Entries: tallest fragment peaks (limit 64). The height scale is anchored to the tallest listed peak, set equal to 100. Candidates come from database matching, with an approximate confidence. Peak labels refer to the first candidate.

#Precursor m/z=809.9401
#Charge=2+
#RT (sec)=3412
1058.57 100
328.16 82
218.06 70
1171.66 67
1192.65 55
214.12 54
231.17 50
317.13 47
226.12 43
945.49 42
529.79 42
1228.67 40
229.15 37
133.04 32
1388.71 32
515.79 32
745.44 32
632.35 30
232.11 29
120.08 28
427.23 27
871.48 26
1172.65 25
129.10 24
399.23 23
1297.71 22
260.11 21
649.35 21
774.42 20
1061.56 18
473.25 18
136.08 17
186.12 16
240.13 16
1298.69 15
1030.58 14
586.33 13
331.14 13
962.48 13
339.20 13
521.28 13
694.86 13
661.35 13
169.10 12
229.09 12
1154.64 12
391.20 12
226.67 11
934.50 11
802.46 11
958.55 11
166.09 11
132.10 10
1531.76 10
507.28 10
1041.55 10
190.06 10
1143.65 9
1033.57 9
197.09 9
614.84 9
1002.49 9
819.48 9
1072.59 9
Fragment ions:
132.10 → y1
133.04 → immonium C(cam)
186.12 → a2
190.06 → GC(cam)-CO internal
197.09 → b2-NH3
214.12 → b2
218.06 → GC(cam) internal
229.09 → NN internal
231.17 → y2
232.11 → C(cam)V-CO internal
260.11 → C(cam)V internal
317.13 → GC(cam)V internal
328.16 → b3
331.14 → IGC(cam) internal
391.20 → y3
399.23 → a4
427.23 → b4
473.25 → b9 2+
521.28 → b10-NH3 2+
529.79 → b10 2+
586.33 → b11 2+
614.84 → b12 2+
632.35 → PHLGNI internal
661.35 → b6
694.86 → b13 2+
774.42 → b7
945.49 → b9
958.55 → y9
1030.58 → a10
1041.55 → b10-NH3
1058.57 → b10
1154.64 → b11-NH3
1171.66 → b11
1192.65 → y11
1228.67 → b12
1388.71 → b13
Putative peptide: VNNVPHLGNIIGC(cam)VL
Match probability: 99%
Modifications: carbamidomethylation on C13
Calculated monoisotopic mass: 1617.8661 Da
Matched intensity: 68%
Backbone bonds with an ion: 11 of 14
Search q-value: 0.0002
Protein match: Methionine--tRNA ligase, cytoplasmic (MARS1, P56192)
Species: Homo sapiens

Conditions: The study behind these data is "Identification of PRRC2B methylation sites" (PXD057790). The sample comes from Homo sapiens. Conditions of this sample: strain: HEK 293T; extract: chymotrypsin digest. Protein digestion was performed with chymotrypsin. Precursors were fragmented using HCD; instrument: Q Exactive.